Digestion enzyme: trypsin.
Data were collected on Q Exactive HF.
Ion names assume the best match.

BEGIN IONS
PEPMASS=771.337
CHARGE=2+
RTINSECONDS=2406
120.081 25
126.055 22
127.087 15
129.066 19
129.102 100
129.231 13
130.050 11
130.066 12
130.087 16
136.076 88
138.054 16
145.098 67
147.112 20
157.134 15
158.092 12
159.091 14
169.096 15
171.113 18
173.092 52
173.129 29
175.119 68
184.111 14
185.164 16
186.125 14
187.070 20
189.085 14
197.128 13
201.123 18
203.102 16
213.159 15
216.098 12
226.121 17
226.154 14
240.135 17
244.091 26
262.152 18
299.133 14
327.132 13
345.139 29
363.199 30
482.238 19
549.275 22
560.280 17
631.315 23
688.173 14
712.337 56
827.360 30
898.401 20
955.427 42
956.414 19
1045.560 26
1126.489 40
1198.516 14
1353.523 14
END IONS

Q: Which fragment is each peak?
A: int(AG) (129.07) | Imm-Y (136.08) | a2 (145.10) | y1-NH3 (158.09) | Imm-W (159.09) | b2 (173.09) | y1 (175.12) | int(DA) (187.07) | int(TS) (189.09) | int(AGD) (244.09) | y2 (262.15) | b4-H2O (327.13) | b4 (345.14) | y3 (363.20) | y4 (549.28) | y5 (712.34) | y6 (827.36) | y7 (898.40) | y8 (955.43) | y10 (1126.49)

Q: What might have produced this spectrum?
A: TAGDAGNGADYWTSR 99%

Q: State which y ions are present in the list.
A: y1, y2, y3, y4, y5, y6, y7, y8 and y10.

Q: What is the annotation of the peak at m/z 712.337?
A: The signal at m/z 712.337 is annotated y5: the last 5 residues (YWTSR), charge 1+.

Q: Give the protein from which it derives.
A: N-acetylglucosaminylphosphatidylinositol deacetylase (IFM53868_01460, A0ABQ1A6X5, Aspergillus udagawae), residues 54 to 68; number of other genes with the same peptide: 2.